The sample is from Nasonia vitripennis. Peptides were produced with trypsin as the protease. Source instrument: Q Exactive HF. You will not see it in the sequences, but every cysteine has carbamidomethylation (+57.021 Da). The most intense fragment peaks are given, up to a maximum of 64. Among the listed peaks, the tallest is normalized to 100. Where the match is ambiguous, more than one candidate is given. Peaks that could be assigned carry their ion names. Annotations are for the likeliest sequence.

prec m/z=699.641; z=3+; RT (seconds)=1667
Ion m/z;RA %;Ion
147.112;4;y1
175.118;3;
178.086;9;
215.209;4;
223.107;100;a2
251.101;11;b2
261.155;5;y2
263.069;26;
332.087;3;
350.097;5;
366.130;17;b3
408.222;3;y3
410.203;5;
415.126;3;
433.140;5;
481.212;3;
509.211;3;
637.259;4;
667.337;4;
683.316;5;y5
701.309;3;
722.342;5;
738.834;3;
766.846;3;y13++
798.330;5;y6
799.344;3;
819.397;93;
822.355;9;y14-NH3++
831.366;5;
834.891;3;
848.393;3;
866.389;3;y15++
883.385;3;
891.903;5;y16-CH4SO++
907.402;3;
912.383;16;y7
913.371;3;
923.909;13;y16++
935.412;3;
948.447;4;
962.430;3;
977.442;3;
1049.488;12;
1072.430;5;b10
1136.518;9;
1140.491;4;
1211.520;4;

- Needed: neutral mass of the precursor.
  (m/z − 1.00728) × 3 = 2095.901 Da.

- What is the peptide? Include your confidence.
  SYDAQGHQGQINDM(ox)QFNK
Assignment confidence: confident
Probably mixed in: M(ox)DSTEPPYSEAR, 2+, precursor 699.80. Ions: y1 175.118, b2 263.069, b3 350.097, y6 722.342, y7 819.397, y9 1049.488, y10 1136.518